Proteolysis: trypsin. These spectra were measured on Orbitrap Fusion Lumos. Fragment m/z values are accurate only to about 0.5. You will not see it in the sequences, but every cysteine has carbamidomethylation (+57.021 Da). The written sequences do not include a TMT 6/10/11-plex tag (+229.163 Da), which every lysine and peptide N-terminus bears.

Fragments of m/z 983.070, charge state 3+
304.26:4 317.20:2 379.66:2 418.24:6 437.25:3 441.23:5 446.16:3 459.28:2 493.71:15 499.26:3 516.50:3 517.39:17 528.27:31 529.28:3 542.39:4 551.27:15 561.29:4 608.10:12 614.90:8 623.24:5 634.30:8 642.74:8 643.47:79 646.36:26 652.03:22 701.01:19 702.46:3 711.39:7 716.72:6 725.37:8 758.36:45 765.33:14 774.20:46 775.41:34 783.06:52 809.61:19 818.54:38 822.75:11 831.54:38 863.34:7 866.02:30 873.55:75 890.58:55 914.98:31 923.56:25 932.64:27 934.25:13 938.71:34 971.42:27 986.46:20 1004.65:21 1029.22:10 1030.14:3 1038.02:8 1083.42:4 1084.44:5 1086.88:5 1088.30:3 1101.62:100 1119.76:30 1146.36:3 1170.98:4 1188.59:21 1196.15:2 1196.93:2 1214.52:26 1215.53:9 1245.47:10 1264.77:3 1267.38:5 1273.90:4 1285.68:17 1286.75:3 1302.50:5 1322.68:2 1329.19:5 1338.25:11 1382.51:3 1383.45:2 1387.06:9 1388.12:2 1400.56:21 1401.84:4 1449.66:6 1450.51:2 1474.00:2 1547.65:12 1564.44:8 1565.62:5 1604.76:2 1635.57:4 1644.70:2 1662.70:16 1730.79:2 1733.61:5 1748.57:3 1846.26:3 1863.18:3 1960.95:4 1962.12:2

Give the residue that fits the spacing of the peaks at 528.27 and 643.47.
The gap amounts to 115.20; the matching residue is aspartate (D) at residue mass 115.03.

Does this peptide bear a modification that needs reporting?
Yes, this peptide carries phosphorylation on S9.

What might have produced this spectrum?
STVEEDNDS(ph)GGFDALDLDDDSHER 99%

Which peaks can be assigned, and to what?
{"y(9)": 1101.62, "y(5)": 643.47, "y(7)": 873.55, "b(6)": 890.58, "b(13)-H3PO4++": 783.06, "b(12)++ or y(13)++": 774.20, "y(6)": 758.36, "b(14)-H3PO4++": 818.54, "y(15)++": 831.54, "y(4)": 528.27, "y(16)++": 914.98, "b(8)": 1119.76, "y(16)-H3PO4++": 866.02, "b(16)-H3PO4++": 932.64, "y(10)": 1214.52, "b(4)": 646.36, "y(17)-H3PO4++": 923.56, "b(11)-H3PO4++": 652.03, "b(11) or y(12)": 1400.56, "b(7)": 1004.65, "b(9)-H3PO4": 1188.59, "y(8)": 986.46, "y(12)++": 701.01, "y(11)": 1285.68, "b(3)": 517.39, "b(13)": 1662.70, "y(9)++": 551.27, "y(8)++": 493.71, "b(12)-H2O++ or y(13)-H2O++": 765.33, "y(10)++": 608.10, "b(12) or y(13)": 1547.65, "b(23)-H3PO4++": 1338.25, "b(17)-H2O++ or y(18)++": 1029.22, "b(10)-H3PO4 or b(21)-H2O++": 1245.47, "b(23)++": 1387.06, "y(10) iso1": 1215.53, "b(17)++ or y(19)-H3PO4++": 1038.02, "b(12)-H3PO4": 1449.66, "b(2)": 418.24, "y(3)": 441.23, "b(11)-H3PO4": 1302.50, "y(9)-NH3": 1084.44, "b(14)": 1733.61, "b(22)-H3PO4++": 1273.90, "y(9)-H2O": 1083.42, "y(2)": 304.26, "y(11) iso1": 1286.75, "y(4) iso1": 529.28, "y(7)++": 437.25, "b(3)-H2O": 499.26, "b(22)++": 1322.68, "y(6)++": 379.66, "y(14)": 1604.76, "b(1)": 317.20, "b(12)-H3PO4 iso1": 1450.51, "y(16)-H3PO4": 1730.79}

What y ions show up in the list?
y2, y3, y4, y5, y6, y7, y8, y9, y10, y11, y12, y14, y15 and y16.

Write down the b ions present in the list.
b1, b2, b3, b4, b6, b7, b8, b13, b14, b22 and b23.